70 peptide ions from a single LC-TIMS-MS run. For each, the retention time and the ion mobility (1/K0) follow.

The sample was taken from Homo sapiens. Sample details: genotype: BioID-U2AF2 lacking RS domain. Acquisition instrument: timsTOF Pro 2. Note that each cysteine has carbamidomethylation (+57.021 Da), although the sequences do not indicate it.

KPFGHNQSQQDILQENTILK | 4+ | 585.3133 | 55.6 min | 0.918
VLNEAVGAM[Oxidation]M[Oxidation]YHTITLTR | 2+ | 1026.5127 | 59.7 min | 1.304
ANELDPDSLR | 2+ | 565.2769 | 49.1 min | 0.912
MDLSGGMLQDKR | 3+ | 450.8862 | 51.7 min | 0.801
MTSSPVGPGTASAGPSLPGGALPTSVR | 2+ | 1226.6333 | 72.6 min | 1.291
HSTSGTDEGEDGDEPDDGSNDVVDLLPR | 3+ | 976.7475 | 70.1 min | 1.001
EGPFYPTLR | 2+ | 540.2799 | 60.0 min | 0.880
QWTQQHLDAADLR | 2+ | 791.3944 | 51.4 min | 1.069
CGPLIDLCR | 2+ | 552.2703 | 60.2 min | 0.901
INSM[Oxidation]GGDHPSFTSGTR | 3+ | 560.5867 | 30.9 min | 0.865
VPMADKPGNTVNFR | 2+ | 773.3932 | 44.5 min | 1.065
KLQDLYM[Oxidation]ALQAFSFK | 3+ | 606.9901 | 93.8 min | 0.891
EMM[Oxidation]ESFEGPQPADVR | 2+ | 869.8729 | 54.9 min | 1.092
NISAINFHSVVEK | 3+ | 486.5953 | 58.1 min | 0.830
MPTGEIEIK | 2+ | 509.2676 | 51.6 min | 0.850
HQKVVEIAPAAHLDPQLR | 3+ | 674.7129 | 52.1 min | 1.000
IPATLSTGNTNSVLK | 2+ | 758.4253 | 57.7 min | 1.079
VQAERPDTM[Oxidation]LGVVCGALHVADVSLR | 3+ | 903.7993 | 78.3 min | 1.176
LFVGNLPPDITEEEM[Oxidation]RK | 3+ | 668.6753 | 69.0 min | 0.893
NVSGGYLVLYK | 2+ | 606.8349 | 63.1 min | 0.975
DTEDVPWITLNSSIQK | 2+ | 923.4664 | 83.8 min | 1.134
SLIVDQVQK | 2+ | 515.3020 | 47.2 min | 0.882
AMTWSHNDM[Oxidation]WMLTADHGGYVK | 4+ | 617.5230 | 67.2 min | 0.938
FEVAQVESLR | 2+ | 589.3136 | 61.7 min | 0.942
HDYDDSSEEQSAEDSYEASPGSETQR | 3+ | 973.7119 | 43.0 min | 1.017
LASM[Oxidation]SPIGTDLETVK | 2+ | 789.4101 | 60.7 min | 1.062
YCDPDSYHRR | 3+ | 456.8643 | 27.6 min | 0.785
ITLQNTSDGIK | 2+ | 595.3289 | 44.4 min | 0.960
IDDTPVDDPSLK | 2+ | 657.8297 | 51.6 min | 0.972
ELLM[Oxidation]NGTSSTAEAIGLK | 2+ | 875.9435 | 65.2 min | 1.123
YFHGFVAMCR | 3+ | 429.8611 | 54.7 min | 0.761
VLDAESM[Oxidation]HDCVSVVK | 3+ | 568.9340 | 43.8 min | 0.832
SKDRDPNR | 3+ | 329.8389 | 23.7 min | 0.679
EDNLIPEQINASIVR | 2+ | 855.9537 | 76.9 min | 1.092
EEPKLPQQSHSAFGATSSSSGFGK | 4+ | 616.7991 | 48.6 min | 0.836
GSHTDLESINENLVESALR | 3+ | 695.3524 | 76.0 min | 0.916
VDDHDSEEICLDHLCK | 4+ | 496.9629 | 51.1 min | 0.809
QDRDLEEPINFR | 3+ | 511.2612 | 63.8 min | 0.841
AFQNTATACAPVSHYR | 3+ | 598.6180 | 41.1 min | 0.929
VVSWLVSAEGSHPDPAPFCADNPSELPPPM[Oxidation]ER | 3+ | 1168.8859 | 80.9 min | 1.117
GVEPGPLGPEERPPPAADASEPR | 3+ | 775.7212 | 53.4 min | 0.960
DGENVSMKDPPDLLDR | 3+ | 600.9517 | 61.6 min | 0.874
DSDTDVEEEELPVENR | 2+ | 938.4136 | 58.0 min | 1.119
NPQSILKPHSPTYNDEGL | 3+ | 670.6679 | 56.8 min | 0.889
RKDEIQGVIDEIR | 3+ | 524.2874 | 57.6 min | 0.846
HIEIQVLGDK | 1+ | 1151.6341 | 52.5 min | 1.422
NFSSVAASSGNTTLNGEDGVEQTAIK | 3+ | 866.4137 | 62.4 min | 1.122
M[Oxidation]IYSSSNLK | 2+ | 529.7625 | 36.2 min | 0.903
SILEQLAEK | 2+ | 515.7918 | 61.4 min | 0.873
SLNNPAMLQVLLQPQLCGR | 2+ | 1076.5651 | 92.9 min | 1.215
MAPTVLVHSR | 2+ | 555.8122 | 38.7 min | 0.933
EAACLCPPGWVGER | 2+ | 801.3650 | 64.5 min | 1.059
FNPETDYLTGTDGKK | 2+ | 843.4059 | 51.9 min | 1.139
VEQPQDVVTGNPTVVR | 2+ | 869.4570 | 56.9 min | 1.105
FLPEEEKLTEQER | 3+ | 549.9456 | 51.1 min | 0.847
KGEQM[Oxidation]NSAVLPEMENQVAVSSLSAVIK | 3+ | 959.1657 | 85.5 min | 1.052
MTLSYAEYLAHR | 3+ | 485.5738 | 62.9 min | 0.831
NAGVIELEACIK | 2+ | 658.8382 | 90.1 min | 0.949
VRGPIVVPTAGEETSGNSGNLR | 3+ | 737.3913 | 54.3 min | 0.948
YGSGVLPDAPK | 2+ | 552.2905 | 48.6 min | 0.904
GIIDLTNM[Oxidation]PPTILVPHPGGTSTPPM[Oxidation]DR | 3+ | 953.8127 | 82.3 min | 1.015
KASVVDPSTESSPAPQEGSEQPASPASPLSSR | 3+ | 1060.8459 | 54.1 min | 1.071
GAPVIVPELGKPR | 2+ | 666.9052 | 57.3 min | 1.047
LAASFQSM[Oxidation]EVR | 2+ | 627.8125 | 44.5 min | 0.943
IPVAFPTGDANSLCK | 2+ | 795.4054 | 67.7 min | 1.090
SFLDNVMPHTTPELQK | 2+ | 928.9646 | 74.0 min | 1.155
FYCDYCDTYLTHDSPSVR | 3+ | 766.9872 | 61.1 min | 0.993
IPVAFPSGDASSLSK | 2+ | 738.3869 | 65.4 min | 1.045
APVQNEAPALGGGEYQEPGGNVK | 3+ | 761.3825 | 71.5 min | 0.926
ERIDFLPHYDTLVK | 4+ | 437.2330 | 69.6 min | 0.809